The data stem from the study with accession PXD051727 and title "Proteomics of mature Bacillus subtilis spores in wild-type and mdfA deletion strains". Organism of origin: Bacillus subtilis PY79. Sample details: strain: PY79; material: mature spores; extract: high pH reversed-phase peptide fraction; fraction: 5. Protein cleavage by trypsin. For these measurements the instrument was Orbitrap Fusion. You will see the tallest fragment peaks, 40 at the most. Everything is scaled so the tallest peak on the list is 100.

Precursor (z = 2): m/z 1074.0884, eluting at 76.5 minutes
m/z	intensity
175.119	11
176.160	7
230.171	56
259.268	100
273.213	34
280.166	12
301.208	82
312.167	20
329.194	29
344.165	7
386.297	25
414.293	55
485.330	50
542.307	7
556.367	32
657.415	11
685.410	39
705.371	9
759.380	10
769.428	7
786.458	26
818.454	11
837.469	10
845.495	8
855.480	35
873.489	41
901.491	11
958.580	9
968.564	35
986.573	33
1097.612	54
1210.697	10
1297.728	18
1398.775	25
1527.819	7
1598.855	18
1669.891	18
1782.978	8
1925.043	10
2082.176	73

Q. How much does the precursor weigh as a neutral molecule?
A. Applying (m/z − 1.00728) × 2 yields 2146.162 Da.

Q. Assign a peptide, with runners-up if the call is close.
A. [+229.1629]-AIAAETSLPVM[+15.9949]LYNVPGR, very strong

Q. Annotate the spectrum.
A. 175.119 is y1, 230.171 is whole tag, 273.213 is a1, 301.208 is b1, 312.167 is y3-17, 329.194 is y3, 344.165 is internal-PVM[+15.9949], 386.297 is a2, 414.293 is b2, 485.330 is b3, 542.307 is y5, 556.367 is b4, 657.415 is a5, 685.410 is b5, 705.371 is y6, 786.458 is b6, 818.454 is y7, 845.495 is a7, 855.480 is b7-18, 873.489 is b7, 901.491 is y8-64, 958.580 is a8, 968.564 is b8-18, 986.573 is b8, 1097.612 is y10-64, 1210.697 is y11-64, 1297.728 is y12-64, 1398.775 is y13-64, 1527.819 is y14-64, 1598.855 is y15-64, 1669.891 is y16-64, 1782.978 is y17-64

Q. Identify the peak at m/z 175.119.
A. m/z 175.119 is assigned as y1, that is, the last residue (R), charge 1+.

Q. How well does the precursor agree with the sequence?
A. Against the calculated m/z of 1074.0902, the error is -1.7 ppm.